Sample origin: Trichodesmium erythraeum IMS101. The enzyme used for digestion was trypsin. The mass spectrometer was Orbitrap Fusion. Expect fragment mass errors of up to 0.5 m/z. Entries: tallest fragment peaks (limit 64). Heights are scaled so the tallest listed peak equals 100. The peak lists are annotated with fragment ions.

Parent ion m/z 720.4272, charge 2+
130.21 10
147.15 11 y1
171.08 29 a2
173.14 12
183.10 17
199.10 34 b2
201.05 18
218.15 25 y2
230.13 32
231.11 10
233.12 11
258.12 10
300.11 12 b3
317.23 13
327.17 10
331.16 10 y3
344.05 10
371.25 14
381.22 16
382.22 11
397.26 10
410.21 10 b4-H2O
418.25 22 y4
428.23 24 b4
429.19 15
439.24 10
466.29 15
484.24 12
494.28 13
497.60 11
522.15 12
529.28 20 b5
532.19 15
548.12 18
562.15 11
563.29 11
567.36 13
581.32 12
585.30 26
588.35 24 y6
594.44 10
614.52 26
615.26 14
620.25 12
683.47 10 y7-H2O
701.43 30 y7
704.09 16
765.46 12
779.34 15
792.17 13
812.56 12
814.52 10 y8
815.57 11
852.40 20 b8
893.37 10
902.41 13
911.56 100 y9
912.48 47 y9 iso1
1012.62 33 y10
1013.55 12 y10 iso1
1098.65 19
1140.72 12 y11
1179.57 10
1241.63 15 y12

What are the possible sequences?
TPTQTPLLGLSLAK
Chance of being right: 0.99
Could also be: none found

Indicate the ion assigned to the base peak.
Peak m/z 911.56 -> y9: the last 9 residues (PLLGLSLAK), charge 1+.

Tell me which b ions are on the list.
b2, b3, b4, b5 and b8.

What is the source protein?
Probable dual-specificity RNA methyltransferase RlmN (rlmN, Q110I1), residues 7 to 20.

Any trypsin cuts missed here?
Count: 0.